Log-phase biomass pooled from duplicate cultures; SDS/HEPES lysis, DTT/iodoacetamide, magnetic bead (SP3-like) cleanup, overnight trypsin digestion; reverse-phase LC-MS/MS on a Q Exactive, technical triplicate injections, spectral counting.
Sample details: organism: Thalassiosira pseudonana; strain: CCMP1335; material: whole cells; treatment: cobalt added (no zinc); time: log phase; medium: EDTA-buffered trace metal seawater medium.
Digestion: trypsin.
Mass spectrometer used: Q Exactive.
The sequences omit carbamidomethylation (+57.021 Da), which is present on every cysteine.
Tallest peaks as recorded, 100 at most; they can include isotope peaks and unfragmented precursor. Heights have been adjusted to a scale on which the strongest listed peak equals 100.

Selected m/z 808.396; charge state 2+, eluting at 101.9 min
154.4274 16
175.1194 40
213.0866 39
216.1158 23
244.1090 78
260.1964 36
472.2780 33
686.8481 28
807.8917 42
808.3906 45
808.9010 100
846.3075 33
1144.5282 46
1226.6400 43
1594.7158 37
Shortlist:
1. GWFGNFDIGKPDLK and a sodium ion in place of a proton (+21.982 Da), position not fixed by the fragments (prob. 40%)
Measured neutral mass: 1614.777 Da
Peak annotations:
internal PD 213.09
a2 216.12
b2 244.11
y2 260.20
y4 472.28
y12 2+ 686.85
b7 846.31
b10 1144.53